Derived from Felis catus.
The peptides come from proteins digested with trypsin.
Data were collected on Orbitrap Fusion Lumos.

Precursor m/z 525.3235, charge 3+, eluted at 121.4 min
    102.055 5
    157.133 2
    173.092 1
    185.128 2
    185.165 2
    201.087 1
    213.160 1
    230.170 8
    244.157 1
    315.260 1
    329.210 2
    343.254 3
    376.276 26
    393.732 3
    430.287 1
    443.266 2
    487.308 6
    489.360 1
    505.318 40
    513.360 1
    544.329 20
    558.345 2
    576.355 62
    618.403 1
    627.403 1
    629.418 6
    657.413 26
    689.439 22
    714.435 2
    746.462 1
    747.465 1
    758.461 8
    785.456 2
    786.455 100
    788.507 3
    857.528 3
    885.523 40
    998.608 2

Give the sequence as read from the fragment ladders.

For the precursor at m/z 525.3235 in charge state 3+, the neutral mass is 1572.949 Da.

Series: y; read from: C-terminus; start: water plus a proton (19.018):
y1 376.276: +357.258 = K(+229.16)
y2 505.318: +129.042 = E
y3 576.355: +71.037 = A
y4 689.439: +113.084 = L/I
y5 788.507: +99.068 = V
From the last y ion up to MH+: 785.45 = an unresolved gap

b ladder from the N-terminus, baseline proton = 1.007:
b1 343.254: +342.247 = L/I with the terminal +229.16
b2 430.287: +87.033 = S
b3 487.308: +57.021 = G
b4 544.329: +57.021 = G
b5 657.413: +113.084 = L/I
b6 786.455: +129.042 = E
b7 885.523: +99.068 = V
b8 998.608: +113.085 = L/I
What remains between the final b ion and the whole peptide (MH+, less water)? 557.34 = an unresolved gap

For the matched peptide, [TMT6plex]-ISGGLEVLAEK[TMT6plex], the calculated mass is 1572.949 Da. The masses do not tell L from I, so that choice is not read from the ladders.

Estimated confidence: confident, 99%
Peak annotations: 376.276 y1 +K[TMT6plex], 505.318 y2 +E, 576.355 y3 +A, 689.439 y4 +L, 788.507 y5 +V, 343.254 b1 +[TMT6plex]-I, 430.287 b2 +S, 487.308 b3 +G, 544.329 b4 +G, 657.413 b5 +L, 786.455 b6 +E, 885.523 b7 +V, 998.608 b8 +L, 244.157 y2-H2O(2+), 558.345 y3-H2O, 315.260 a1, 629.418 a5, 758.461 a6, 857.528 a7, 157.133 LA-CO internal, 173.092 AE-CO internal, 185.128 LA internal, 185.165 VL-CO internal, 201.087 AE internal, 213.160 VL internal, 102.055 immonium E, 230.170 whole tag
Probable co-eluting peptide: [TMT6plex]-LGINSLQELK[TMT6plex], charge 3, m/z 525.00; its peaks: 489.360 y2, 513.360 b3, 618.403 y3, 627.403 b4, 714.435 b5, 746.462 y4